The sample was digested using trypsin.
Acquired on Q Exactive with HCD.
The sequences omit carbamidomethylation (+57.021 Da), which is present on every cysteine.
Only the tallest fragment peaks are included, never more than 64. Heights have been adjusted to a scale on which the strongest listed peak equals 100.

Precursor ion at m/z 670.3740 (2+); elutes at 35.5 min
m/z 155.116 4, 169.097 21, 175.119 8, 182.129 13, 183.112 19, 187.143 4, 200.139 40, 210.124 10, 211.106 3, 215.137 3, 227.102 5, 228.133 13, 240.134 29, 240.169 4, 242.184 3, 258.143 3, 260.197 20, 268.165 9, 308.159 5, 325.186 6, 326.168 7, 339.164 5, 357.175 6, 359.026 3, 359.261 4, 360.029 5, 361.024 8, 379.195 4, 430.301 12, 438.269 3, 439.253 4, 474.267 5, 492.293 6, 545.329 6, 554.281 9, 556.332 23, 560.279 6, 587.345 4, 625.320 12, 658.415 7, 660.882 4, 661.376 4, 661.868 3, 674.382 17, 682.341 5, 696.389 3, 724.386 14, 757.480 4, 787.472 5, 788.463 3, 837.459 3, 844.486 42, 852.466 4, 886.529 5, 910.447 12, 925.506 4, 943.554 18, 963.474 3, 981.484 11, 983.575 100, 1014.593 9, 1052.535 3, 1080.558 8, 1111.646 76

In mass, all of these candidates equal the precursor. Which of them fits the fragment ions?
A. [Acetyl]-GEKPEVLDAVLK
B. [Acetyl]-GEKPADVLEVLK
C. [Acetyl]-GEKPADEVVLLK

A ([Acetyl]-GEKPEVLDAVLK).

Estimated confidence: confident
Explained peaks: 260.197 -> y2 +LK | 359.261 -> y3 +V | 430.301 -> y4 +A | 545.329 -> y5 +D | 658.415 -> y6 +L | 757.480 -> y7 +V | 886.529 -> y8 +E | 983.575 -> y9 +P | 492.293 -> y9++ | 556.332 -> y10++ +K | 357.175 -> b3 +[Acetyl]-GEK | 682.341 -> b6 +PEV | 910.447 -> b8 +LD | 981.484 -> b9 +A | 1080.558 -> b10 +V | 242.184 -> y2-H2O | 339.164 -> b3-H2O | 963.474 -> b9-H2O | 661.376 -> parent-H2O++ | 661.868 -> parent-NH3++ | 308.159 -> int. PEV-H2O | 326.168 -> int. PEV | 439.253 -> int. PEVL | 554.281 -> int. PEVLD | 625.320 -> int. PEVLDA